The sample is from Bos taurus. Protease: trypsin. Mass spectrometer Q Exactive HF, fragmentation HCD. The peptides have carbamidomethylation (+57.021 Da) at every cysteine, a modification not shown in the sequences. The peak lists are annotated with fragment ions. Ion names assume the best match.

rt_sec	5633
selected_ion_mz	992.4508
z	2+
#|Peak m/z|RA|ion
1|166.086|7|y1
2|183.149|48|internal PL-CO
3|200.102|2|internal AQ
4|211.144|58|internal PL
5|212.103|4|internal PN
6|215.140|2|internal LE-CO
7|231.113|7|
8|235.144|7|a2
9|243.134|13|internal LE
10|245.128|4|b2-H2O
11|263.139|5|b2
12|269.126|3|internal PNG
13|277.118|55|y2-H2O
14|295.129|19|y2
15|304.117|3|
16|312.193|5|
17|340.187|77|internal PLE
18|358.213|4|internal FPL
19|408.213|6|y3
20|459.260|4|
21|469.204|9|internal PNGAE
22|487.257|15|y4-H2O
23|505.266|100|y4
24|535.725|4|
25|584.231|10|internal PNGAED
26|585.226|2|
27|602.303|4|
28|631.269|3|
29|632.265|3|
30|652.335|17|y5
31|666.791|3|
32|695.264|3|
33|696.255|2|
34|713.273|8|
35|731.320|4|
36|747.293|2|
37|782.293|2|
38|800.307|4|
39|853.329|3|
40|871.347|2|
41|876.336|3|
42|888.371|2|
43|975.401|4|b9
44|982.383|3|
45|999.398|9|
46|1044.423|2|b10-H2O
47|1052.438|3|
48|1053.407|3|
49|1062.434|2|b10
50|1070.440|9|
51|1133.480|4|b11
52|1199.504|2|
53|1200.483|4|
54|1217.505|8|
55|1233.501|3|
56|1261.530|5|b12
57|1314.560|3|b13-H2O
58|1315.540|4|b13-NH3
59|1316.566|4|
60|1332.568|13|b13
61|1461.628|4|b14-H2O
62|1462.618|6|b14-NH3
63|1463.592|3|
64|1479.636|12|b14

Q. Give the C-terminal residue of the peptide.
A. That is phenylalanine (F).

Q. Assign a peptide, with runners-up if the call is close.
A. VYPNGAEDESAQAFPLEF
Probability correct: 0.99
Other contenders: -

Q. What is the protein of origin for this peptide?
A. Pro-opiomelanocortin (POMC, P01190), residues 153 to 170.

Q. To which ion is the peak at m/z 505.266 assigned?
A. Peak at m/z 505.266, assigned y4: the last 4 residues (PLEF), charge 1+.

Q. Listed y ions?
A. y1, y2, y3, y4 and y5.

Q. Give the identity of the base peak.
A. Peak at m/z 505.266, assigned y4: the last 4 residues (PLEF), charge 1+.